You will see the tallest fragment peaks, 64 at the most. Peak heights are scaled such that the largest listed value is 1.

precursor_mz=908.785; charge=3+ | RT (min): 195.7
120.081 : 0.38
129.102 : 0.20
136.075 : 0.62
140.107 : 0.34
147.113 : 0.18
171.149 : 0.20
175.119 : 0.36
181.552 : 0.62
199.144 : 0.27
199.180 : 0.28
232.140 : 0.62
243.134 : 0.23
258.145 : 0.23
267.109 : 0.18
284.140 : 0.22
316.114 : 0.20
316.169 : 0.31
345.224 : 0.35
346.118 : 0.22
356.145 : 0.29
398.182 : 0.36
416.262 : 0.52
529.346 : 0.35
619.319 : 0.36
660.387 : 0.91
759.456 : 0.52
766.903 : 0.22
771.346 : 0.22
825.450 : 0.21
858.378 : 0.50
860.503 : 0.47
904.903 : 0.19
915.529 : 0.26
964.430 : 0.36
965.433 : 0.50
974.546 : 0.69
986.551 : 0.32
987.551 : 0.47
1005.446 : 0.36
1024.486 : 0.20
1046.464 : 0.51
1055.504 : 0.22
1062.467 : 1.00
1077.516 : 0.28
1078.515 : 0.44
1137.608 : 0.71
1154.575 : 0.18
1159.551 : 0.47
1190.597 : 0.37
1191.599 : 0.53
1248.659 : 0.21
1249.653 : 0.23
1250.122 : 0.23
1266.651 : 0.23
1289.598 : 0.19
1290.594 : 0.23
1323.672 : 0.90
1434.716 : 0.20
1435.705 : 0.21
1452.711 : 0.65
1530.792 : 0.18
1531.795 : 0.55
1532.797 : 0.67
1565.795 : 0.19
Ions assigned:
- y1 +R, 175.119
- y2 +G, 232.140
- y3 +I, 345.224
- y4 +A, 416.262
- y5 +L, 529.346
- y6 +M, 660.387
- y7 +V, 759.456
- y8 +T, 860.503
- y9 +N, 974.546
- y10 +Y, 1137.608
- y11 +E, 1266.651
- y12 +G, 1323.672
- y13 +E, 1452.711
- y14 +I, 1565.795
- b2 +VV, 199.144
- b10, 1046.464
- b11 +I, 1159.551
- y13-H2O, 1434.716
- b8-NH3, 771.346
- a2, 171.149
- int. EI, 243.134
- int. EGE, 316.114
- int. MLA, 316.169
- imm(Y), 136.075
Match: VVAQSTN(deam)SEEIIEGEYNTVMLAIGR [75%]; alternatively VVAQ(deam)STNSEEIIEGEYNTVMLAIGR [15%]
The site of the modification is ambiguous.
From protein: Thioredoxin reductase 1, cytoplasmic (TXNRD1, Q16881)
Protein's organism: Homo sapiens
Precursor neutral mass: 2723.333 Da

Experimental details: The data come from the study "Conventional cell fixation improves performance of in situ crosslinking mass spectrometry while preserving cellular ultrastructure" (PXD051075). Species listed for the study: Escherichia coli and Homo sapiens. Sample conditions: strain: A549; material: cells; treatment: no fixation; dose: 1 mM labeling reagent; time: 30 min labeling; medium: Ham's F-12K with 10% FBS. The digesting enzyme was trypsin. Instrument used: Orbitrap Eclipse. Fragmentation used: HCD.